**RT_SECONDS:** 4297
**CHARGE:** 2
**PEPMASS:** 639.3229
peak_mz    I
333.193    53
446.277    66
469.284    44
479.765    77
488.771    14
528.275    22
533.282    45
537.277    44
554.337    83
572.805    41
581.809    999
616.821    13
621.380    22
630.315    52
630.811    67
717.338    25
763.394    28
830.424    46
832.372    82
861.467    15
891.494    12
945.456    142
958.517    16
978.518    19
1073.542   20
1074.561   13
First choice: DPSSKSTEIKW (prob. 99%)
PTMs: none; Chemical formula: C56H88N14O20; Backbone bonds with an ion: 8 of 10; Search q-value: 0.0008; Species: Homo sapiens; Neutral mass: 1276.631 Da; Order not shown by the fragments: S6-E8
Identified fragments: y2+ = 333.193; y3+ = 446.277; b10-H2O++ = 528.275; y9++ = 533.282; b10++ = 537.277; y10-H2O++ = 572.805; y10++ = 581.809; precursor-H2O++ = 630.315; precursor-NH3++ = 630.811; y6+ = 763.394; b8+ = 832.372; y7+ = 891.494; b9+ = 945.456; y8+ = 978.518; b10+ = 1073.542

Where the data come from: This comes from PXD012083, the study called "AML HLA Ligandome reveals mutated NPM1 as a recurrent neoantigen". The sample was taken from Homo sapiens. Recorded for this sample: material: peripheral blood mononuclear cells; clinical group: acute myeloid leukemia; extract: HLA-bound peptides (immunoprecipitation). Digestion: none; peptides measured without protease treatment. Fragment ions were generated by CID.